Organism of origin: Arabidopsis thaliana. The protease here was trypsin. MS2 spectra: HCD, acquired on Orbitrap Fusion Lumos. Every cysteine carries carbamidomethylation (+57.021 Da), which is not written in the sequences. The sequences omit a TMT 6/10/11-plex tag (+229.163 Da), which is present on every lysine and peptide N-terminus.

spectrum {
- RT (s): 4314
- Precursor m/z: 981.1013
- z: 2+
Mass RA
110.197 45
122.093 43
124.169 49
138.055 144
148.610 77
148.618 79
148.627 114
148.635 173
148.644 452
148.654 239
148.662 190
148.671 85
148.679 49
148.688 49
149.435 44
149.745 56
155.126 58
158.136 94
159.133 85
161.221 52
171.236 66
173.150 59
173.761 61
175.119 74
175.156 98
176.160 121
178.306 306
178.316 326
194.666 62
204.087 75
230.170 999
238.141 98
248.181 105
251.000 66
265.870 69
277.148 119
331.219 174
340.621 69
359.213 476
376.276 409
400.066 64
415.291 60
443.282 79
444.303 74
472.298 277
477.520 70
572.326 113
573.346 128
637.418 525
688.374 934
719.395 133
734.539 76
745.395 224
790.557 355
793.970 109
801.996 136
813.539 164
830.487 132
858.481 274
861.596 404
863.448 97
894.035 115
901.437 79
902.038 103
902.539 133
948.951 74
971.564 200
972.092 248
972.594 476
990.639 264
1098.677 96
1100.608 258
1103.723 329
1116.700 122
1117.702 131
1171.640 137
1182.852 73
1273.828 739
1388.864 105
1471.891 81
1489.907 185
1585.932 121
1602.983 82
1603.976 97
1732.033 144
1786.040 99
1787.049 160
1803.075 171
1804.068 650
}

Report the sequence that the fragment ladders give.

The neutral mass calculated from the precursor m/z 981.1013 and charge 2+ is 1960.188 Da.

Stepping through the y ions from the C-terminus, beginning from water plus a proton (19.018):
y1 376.276: +357.258 = K(+229.16)
y3 790.557: +414.281 = a gap that may be G + K(+229.16) (this step gives no order)
y4 861.596: +71.039 = A
y5 990.639: +129.043 = E
y6 1103.723: +113.084 = L/I
y8 1273.828: +170.105 = a gap that may be A + V, or G + L/I (this step gives no order)
y9 1388.864: +115.036 = a mass that would fit D
y10 1489.907: +101.043 = T
y11 1602.983: +113.076 = L/I
Remainder from the last y ion to MH+: 358.21 = E with the terminal +229.16

b-ion ladder, read starting at the N-terminus, from a single proton (1.007):
b1 359.213: +358.206 = E with the terminal +229.16
b2 472.298: +113.085 = L/I
b3 573.346: +101.048 = T
b4 688.374: +115.028 = a mass that would fit D
b5 745.395: +57.021 = G
b6 858.481: +113.086 = L/I
b7 971.564: +113.083 = L/I
b8 1100.608: +129.044 = E
b9 1171.640: +71.032 = A
b11 1585.932: +414.292 = a gap that may be G + K(+229.16) (this step gives no order)
From the last b ion to the whole peptide (MH+ - H2O): 357.25 = K(+229.16)

Combined: ELT(115.028 Da)GLLEA(414.292 Da)K. These steps give only the mass of each gap. Any L could be I.

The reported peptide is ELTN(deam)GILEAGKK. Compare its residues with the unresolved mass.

The gap of 115.028 is N(deam), calculated 115.027.
The gap of 414.292 is GK(tmt), calculated 414.279.
The whole peptide comes to 1960.181 Da, against 1960.188 measured.

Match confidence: 99%
Annotation:
ion	m/z
intact tag	230.170
a1	331.219
b1	359.213
y1	376.276
internal-GK	415.291
a2	444.303
b2	472.298
b3	573.346
y8++	637.418
b4	688.374
b5	745.395
y3	790.557
y11++	801.996
a6	830.487
b6	858.481
y4	861.596
b7	971.564
precursor-H2O++	972.092
precursor-NH3++	972.594
y5	990.639
b8	1100.608
y6	1103.723
b9	1171.640
y8	1273.828
y9	1388.864
y10-H2O	1471.891
y10	1489.907
b11	1585.932
y11	1602.983
y11 isotope	1603.976